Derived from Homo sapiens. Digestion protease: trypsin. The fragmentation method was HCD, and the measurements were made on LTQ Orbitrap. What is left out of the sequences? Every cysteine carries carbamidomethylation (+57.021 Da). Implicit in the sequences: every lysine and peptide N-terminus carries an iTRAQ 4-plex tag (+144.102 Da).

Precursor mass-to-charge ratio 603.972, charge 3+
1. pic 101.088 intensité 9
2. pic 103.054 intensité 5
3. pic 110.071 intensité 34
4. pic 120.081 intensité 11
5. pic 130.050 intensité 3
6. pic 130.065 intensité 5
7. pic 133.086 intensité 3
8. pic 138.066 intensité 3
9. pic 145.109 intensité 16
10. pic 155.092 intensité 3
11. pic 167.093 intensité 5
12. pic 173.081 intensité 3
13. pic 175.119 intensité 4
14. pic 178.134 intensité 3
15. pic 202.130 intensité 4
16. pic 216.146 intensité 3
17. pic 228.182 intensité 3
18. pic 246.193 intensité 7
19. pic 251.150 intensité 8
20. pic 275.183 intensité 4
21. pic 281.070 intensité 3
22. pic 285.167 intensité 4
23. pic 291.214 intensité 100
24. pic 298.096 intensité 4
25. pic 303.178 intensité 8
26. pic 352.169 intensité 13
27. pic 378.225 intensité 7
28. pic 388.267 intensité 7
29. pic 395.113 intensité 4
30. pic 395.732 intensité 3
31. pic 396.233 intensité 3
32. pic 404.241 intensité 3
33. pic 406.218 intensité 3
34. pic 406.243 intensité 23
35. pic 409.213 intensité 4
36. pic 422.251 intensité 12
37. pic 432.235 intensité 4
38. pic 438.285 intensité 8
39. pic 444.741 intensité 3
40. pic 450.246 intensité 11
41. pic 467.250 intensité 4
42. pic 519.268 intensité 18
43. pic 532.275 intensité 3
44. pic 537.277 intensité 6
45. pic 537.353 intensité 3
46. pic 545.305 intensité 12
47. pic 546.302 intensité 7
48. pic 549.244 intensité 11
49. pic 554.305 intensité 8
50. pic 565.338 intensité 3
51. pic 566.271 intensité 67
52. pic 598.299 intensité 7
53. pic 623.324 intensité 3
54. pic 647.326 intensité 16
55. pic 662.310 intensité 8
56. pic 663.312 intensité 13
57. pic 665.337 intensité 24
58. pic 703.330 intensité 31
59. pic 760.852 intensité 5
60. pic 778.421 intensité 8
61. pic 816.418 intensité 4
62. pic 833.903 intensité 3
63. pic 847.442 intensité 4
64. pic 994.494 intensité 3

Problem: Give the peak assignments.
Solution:
ion	m/z
y1 +K	291.214
y2 +D	406.243
y3 +C	566.271
y4 +H	703.330
y4^2	352.169
y5 +L	816.418
b1 +G	202.130
b2 +T	303.178
b3 +F	450.246
b4 +S	537.277
b5 +Q	665.337
b6 +L	778.421
b8 +SE	994.494
y3-NH3	549.244
b2-H2O	285.167
b3-H2O	432.235
b4-H2O	519.268
b5-H2O	647.326
b7-H2O	847.442
a2	275.183
a3	422.251
precursor-NH3^3	598.299
internal-LH	251.150
internal-HC	298.096
H immonium	110.071
F immonium	120.081
cleaved tag	145.109

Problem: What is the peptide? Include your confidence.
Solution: GTFSQLSELHCDK, probability 0.99

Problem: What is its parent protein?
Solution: Hemoglobin subunit delta (HBD, P02042), residues 84 to 96.

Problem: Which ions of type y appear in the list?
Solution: y1, y2, y3, y4 and y5.

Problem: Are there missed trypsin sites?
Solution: No missed sites.

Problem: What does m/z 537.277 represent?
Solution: At m/z 537.277 the ion is b4, which denotes the first 4 residues (GTFS), charge 1+.